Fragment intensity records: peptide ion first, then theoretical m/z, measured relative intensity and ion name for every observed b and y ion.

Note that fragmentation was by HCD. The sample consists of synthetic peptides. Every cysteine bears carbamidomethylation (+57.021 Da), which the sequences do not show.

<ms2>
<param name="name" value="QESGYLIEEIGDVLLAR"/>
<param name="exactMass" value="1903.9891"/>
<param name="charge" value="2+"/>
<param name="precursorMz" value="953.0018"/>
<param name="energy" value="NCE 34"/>
<x>175.119 246.156 258.108 345.140 359.240 402.162 472.324 565.225 571.393 678.309 686.420 743.441 791.393 856.525 985.568 1114.610 1227.694 1340.778 1503.842 1560.863 1647.895</x>
<height>23 9 21 8 11 4 11 6 50 5 8 45 2 35 40 100 87 49 8 12 22</height>
<assignment>"y(1)" "y(2)" "b(2)" "b(3)" "y(3)" "b(4)" "y(4)" "b(5)" "y(5)" "b(6)" "y(6)" "y(7)" "b(7)" "y(8)" "y(9)" "y(10)" "y(11)" "y(12)" "y(13)" "y(14)" "y(15)"</assignment>
</ms2>

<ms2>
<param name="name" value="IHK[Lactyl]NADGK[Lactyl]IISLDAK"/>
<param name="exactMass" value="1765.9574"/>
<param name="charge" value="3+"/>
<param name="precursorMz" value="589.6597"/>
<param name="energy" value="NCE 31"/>
<x>147.113 218.150 251.150 318.677 323.692 333.177 376.190 380.234 446.261 451.266 480.292 504.759 533.293 565.309 566.316 636.346 646.377 661.359 751.373 759.461 808.395 1008.511 1016.599 1121.595</x>
<height>21 42 13 1 5 25 2 1 15 21 6 8 90 12 7 14 100 1 18 55 30 39 3 8</height>
<assignment>"y(1)" "y(2)" "b(2)" "b(5)^2+" "y(6)^2+" "y(3)" "b(6)^2+" "y(7)^2+" "y(4)" "b(3)" "y(8)^2+" "b(8)^2+" "y(5)" "b(4)" "y(10)^2+" "b(5)" "y(6)" "b(11)^2+" "b(6)" "y(7)" "b(7)" "b(8)" "y(9)" "b(9)"</assignment>
</ms2>

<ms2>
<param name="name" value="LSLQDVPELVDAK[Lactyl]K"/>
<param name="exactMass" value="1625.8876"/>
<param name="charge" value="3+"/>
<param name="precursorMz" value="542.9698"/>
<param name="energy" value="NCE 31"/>
<x>147.113 201.123 314.207 316.684 347.229 418.266 442.266 486.274 533.293 557.293 632.361 656.361 657.351 745.445 874.488 882.457 971.541 995.541 1185.636</x>
<height>32 47 7 5 29 33 8 38 100 27 82 67 10 26 18 27 56 9 6</height>
<assignment>"y(1)" "b(2)" "b(3)" "y(5)^2+" "y(2)" "y(3)" "b(4)" "y(8)^2+" "y(4)" "b(5)" "y(5)" "b(6)" "y(11)^2+" "y(6)" "y(7)" "b(8)" "y(8)" "b(9)" "y(10)"</assignment>
</ms2>

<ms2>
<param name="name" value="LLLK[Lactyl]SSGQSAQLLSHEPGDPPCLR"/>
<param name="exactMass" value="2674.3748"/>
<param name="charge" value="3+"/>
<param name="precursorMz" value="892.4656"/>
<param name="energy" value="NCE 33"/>
<x>175.119 227.175 288.203 314.207 340.259 540.376</x>
<height>67 100 9 64 15 10</height>
<assignment>"y(1)" "b(2)" "y(2)" "b(5)^2+" "b(3)" "b(4)"</assignment>
</ms2>

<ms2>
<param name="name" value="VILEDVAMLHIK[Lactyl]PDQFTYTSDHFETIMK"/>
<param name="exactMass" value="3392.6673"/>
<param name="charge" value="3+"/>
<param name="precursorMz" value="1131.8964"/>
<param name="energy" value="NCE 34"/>
<x>147.113 213.160 278.153 453.231 492.285 570.313 766.431 768.396 905.455 1020.482 1107.514 1208.562 1371.625 1434.802 1472.673</x>
<height>34 100 20 18 17 13 11 13 42 13 16 26 27 17 18</height>
<assignment>"y(1)" "b(2)" "y(2)" "y(7)^2+" "y(4)" "b(5)" "b(13)^2+" "y(6)" "y(7)" "y(8)" "y(9)" "y(10)" "y(11)" "b(12)" "y(12)"</assignment>
</ms2>

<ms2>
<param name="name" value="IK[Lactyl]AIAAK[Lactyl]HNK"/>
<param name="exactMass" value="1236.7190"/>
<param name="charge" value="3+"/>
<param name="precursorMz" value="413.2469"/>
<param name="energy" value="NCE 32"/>
<x>147.113 199.611 261.156 299.669 314.207 335.188 370.706 385.245 398.215 427.248 462.767 498.329 562.825 569.366 598.331 669.368 740.405 840.519 853.489 924.526</x>
<height>86 2 40 6 47 24 46 58 53 31 42 20 68 26 52 41 100 2 25 18</height>
<assignment>"y(1)" "y(3)^2+" "y(2)" "y(4)^2+" "b(2)" "y(5)^2+" "y(6)^2+" "b(3)" "y(3)" "y(7)^2+" "y(8)^2+" "b(4)" "y(9)^2+" "b(5)" "y(4)" "y(5)" "y(6)" "b(7)" "y(7)" "y(8)"</assignment>
</ms2>

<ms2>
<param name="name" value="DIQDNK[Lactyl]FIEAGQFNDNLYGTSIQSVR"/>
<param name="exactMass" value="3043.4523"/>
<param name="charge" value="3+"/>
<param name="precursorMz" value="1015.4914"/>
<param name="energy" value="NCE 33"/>
<x>175.119 229.118 357.177 361.219 489.278 602.362 689.394 786.363 847.463 1010.527 1123.611 1352.680 1466.723</x>
<height>64 20 19 14 19 14 22 31 88 100 18 17 10</height>
<assignment>"y(1)" "b(2)" "b(3)" "y(3)" "y(4)" "y(5)" "y(6)" "b(6)" "y(8)" "y(9)" "y(10)" "y(12)" "y(13)"</assignment>
</ms2>

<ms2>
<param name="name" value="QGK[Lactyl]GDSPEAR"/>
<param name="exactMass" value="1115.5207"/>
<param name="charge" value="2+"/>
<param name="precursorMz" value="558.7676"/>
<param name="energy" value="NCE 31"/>
<x>175.119 186.087 246.156 371.672 375.199 443.225 466.228 471.712 472.251 494.738 559.283 674.310 731.332 931.448 942.416 988.469</x>
<height>4 1 9 1 1 1 1 1 1 1 100 1 2 1 1 1</height>
<assignment>"y(1)" "b(2)" "y(2)" "b(7)^2+" "y(3)" "b(4)" "y(8)^2+" "b(9)^2+" "y(4)" "y(9)^2+" "y(5)" "y(6)" "y(7)" "y(8)" "b(9)" "y(9)"</assignment>
</ms2>

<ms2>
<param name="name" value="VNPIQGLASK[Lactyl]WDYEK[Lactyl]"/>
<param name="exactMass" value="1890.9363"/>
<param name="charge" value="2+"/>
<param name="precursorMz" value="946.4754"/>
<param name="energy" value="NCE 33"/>
<x>214.119 311.171 424.255 552.314 609.336 722.420 793.457 837.412 1080.605 1099.494 1170.531 1340.637</x>
<height>100 43 12 4 4 11 5 5 8 11 9 9</height>
<assignment>"b(2)" "b(3)" "b(4)" "b(5)" "b(6)" "b(7)" "b(8)" "b(14)^2+" "b(10)" "y(7)" "y(8)" "y(10)"</assignment>
</ms2>

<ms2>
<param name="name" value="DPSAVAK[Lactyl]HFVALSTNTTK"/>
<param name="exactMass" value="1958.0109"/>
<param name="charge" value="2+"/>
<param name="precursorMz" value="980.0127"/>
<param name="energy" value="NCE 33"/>
<x>147.113 213.087 248.160 300.119 349.208 371.156 463.251 470.225 513.256 541.262 562.790 564.299 598.309 609.828 651.331 709.886 741.378 745.404 764.415 794.938 830.457 835.452 873.973 878.437 922.499 934.520 1025.505 1081.589 1124.573 1195.611 1218.648 1308.695 1395.727 1418.764 1489.801 1588.869 1610.817 1659.906 1746.938</x>
<height>26 7 28 20 26 47 17 56 4 47 3 19 12 10 54 10 38 17 32 7 11 57 14 29 76 44 33 71 38 33 100 21 4 33 53 16 5 4 5</height>
<assignment>"y(1)" "b(2)" "y(2)" "b(3)" "y(3)" "b(4)" "y(4)" "b(5)" "b(9)^2+" "b(6)" "b(10)^2+" "y(5)" "b(11)^2+" "y(11)^2+" "y(6)" "y(12)^2+" "b(7)" "y(13)^2+" "y(7)" "y(14)^2+" "y(15)^2+" "y(8)" "y(16)^2+" "b(8)" "y(17)^2+" "y(9)" "b(9)" "y(10)" "b(10)" "b(11)" "y(11)" "b(12)" "b(13)" "y(12)" "y(13)" "y(14)" "b(15)" "y(15)" "y(16)"</assignment>
</ms2>

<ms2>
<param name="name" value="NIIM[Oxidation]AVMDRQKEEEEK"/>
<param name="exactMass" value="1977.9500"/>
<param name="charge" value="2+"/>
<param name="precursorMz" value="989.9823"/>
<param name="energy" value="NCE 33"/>
<x>147.113 228.134 276.155 405.198 534.241 663.283 791.378 1316.681</x>
<height>100 28 34 16 32 48 61 56</height>
<assignment>"y(1)" "b(2)" "y(2)" "y(3)" "y(4)" "y(5)" "y(6)" "b(11)"</assignment>
</ms2>